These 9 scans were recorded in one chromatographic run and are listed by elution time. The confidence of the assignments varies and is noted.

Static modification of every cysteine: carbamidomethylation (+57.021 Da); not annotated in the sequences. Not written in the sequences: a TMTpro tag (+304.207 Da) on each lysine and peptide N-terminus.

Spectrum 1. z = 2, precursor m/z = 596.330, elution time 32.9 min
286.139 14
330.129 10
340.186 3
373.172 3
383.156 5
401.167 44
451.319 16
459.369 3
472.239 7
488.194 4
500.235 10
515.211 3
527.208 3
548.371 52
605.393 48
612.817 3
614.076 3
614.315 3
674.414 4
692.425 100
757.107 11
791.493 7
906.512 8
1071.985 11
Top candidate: no peptide assigned

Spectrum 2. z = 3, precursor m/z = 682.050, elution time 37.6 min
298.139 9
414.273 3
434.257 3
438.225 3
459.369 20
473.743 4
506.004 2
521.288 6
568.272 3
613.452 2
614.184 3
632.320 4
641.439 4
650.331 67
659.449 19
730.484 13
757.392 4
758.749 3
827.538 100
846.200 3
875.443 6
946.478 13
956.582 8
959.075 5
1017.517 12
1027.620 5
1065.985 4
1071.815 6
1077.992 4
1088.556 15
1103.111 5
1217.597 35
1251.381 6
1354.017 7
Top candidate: no reliable match

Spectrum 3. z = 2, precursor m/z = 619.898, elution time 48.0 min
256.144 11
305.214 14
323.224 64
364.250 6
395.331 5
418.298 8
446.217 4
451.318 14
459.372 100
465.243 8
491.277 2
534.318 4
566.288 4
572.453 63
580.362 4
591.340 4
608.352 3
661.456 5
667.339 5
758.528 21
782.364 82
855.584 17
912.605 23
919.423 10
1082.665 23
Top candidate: no peptide assigned

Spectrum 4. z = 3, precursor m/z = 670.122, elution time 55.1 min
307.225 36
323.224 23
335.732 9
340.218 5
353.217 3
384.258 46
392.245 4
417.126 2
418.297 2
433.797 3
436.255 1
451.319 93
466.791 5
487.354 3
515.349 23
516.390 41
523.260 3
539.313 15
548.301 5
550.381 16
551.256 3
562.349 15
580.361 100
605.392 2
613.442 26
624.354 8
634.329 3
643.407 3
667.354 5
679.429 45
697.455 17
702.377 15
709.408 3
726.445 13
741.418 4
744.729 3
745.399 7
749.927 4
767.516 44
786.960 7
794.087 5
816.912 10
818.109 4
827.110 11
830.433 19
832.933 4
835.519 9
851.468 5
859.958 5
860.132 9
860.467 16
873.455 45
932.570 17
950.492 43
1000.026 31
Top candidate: no reliable match

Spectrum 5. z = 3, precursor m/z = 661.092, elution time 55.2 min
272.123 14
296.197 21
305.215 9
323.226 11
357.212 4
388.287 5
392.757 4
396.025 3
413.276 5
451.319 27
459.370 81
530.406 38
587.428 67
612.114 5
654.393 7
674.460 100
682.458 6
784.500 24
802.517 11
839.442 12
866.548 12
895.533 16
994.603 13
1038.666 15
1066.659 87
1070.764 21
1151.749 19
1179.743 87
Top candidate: no reliable match

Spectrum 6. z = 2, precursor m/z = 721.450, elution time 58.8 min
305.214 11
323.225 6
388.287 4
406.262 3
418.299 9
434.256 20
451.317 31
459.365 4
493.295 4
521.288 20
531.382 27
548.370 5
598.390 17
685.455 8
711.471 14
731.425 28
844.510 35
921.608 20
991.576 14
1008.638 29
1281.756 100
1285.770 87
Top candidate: ESPLLFK [more likely than not, 75%]; none of these [less likely, 25%]
Fragment assignments: 844.510 (b5); 451.317 (y1); 1008.638 (y6); 731.425 (b4); 921.608 (y5); 434.256 (b1); 521.288 (b2); 598.390 (y2); 711.471 (y3); 991.576 (b6); 305.214 (tag ion); 493.295 (a2); 406.262 (a1)

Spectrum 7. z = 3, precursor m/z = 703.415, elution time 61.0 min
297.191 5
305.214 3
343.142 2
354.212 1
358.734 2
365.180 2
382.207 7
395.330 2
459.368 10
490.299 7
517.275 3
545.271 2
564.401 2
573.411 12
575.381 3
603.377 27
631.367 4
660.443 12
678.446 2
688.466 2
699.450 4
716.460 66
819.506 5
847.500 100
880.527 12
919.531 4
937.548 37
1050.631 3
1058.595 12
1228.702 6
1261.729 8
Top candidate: no reliable match

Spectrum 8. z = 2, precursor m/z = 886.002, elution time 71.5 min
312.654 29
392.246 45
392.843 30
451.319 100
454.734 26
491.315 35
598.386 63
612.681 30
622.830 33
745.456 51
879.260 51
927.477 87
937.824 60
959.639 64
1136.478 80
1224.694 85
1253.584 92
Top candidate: SVSFSDVFFK [highly likely, 90%]
Fragment assignments: 451.319 (y1); 927.477 (b6); 598.386 (y2); 745.456 (y3); 392.246 (b1); 491.315 (b2)

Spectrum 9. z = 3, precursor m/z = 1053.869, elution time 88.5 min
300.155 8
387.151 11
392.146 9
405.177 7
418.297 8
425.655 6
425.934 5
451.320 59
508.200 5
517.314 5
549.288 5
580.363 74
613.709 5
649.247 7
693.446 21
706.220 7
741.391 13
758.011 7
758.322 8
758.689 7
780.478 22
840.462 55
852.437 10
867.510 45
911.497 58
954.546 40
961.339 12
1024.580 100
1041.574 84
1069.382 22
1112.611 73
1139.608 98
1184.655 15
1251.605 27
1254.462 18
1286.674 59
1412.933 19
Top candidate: unidentified

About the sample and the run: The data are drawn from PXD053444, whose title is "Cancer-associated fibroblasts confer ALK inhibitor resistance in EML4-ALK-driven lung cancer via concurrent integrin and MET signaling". The sample derives from Homo sapiens. The proteins underwent trypsin digestion. The instrument in this experiment was Q Exactive.